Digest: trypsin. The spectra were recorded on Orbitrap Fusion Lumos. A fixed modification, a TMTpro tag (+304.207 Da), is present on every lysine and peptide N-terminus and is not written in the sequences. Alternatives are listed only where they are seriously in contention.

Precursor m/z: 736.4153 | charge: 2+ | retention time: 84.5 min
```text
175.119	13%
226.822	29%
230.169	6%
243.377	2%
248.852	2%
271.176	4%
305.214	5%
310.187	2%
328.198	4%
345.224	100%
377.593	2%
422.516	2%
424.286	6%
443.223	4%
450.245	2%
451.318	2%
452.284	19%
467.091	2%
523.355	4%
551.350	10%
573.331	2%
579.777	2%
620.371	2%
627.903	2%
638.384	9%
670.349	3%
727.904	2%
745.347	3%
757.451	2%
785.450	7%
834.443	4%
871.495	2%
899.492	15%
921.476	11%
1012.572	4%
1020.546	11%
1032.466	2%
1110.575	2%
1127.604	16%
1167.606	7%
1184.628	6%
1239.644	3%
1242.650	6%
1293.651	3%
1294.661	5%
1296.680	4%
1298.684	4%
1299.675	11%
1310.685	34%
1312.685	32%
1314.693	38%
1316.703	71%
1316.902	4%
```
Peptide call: FVSFNIN(deam)GLR - 99%
Calculated mass: 1470.8156 Da
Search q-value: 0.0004
Explained peaks:
```text
175.119	13% y1
226.822	29% ?
230.169	6% ?
243.377	2% ?
248.852	2% ?
271.176	4% y2-NH3
305.214	5% whole tag
310.187	2% ?
328.198	4% y3-NH3
345.224	100% y3
377.593	2% ?
422.516	2% ?
424.286	6% a1
443.223	4% y4-NH3
450.245	2% ?
451.318	2% ?
452.284	19% b1
467.091	2% ?
523.355	4% a2
551.350	10% b2
573.331	2% y5
579.777	2% ?
620.371	2% b3-H2O
627.903	2% ?
638.384	9% b3
670.349	3% y6-NH3
727.904	2% prec-NH3^2
745.347	3% ?
757.451	2% a4
785.450	7% b4
834.443	4% y7
871.495	2% a5
899.492	15% b5
921.476	11% y8
1012.572	4% b6
1020.546	11% y9
1032.466	2% ?
1110.575	2% b7-NH3
1127.604	16% b7
1167.606	7% b8-NH3
1184.628	6% b8
1239.644	3% ?
1242.650	6% ?
1293.651	3% ?
1294.661	5% ?
1296.680	4% ?
1298.684	4% ?
1299.675	11% ?
1310.685	34% ?
1312.685	32% ?
1314.693	38% ?
1316.703	71% ?
1316.902	4% ?
```